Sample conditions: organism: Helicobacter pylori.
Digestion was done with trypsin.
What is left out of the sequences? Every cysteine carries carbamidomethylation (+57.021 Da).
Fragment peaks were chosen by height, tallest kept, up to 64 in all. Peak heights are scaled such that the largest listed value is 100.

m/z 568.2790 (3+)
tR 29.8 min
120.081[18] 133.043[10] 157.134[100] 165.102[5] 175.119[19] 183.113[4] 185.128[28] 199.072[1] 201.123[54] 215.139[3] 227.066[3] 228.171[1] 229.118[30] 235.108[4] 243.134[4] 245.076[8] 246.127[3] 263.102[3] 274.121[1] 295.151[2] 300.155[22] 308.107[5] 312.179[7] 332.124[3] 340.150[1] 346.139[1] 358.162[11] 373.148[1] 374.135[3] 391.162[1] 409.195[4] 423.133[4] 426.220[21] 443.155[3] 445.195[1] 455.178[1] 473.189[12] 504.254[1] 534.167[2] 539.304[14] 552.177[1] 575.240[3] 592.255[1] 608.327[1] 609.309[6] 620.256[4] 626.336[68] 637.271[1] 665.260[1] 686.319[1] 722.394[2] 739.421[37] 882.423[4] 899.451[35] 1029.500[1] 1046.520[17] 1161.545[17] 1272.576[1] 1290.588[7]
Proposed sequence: ALDLEDFCISINHR
Probability correct: 0.99
PTMs: only the fixed ones
Theoretical neutral mass: 1701.8145 Da
Precursor error: +0.4 ppm
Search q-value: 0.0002
Protein: Histidine--tRNA ligase (hisS, A0AAE7TRM2)
Protein positions: 150-163
Residues the ladder does not order: A1-L2
Interpreted peaks: y1 175.119, y2 312.179, y3 426.220, y4 539.304, y5 626.336, y6 739.421, y7 899.451, y8 1046.520, y9 1161.545, y10 1290.588, b2 185.128, b3 300.155, y2-NH3 295.151, y3-NH3 409.195, y5-H2O 608.327, y5-NH3 609.309, y6-NH3 722.394, y7-NH3 882.423, y8-NH3 1029.500, y10-H2O 1272.576, a2 157.134, int(IS-H2O) 183.113, int(IS) 201.123, int(LE-CO) 215.139, int(ED-H2O) 227.066, int(LD) 229.118, int(DF-CO) 235.108, int(LE) 243.134, int(ED) 245.076, int(CI-CO) 246.127, int(DF) 263.102, int(CI) 274.121, int(FC) 308.107, int(DLE-H2O) 340.150, int(DLE) 358.162, int(DFC) 423.133, int(DLED) 473.189, int(EDFC) 552.177, Imm-F 120.081, Imm-C(cam) 133.043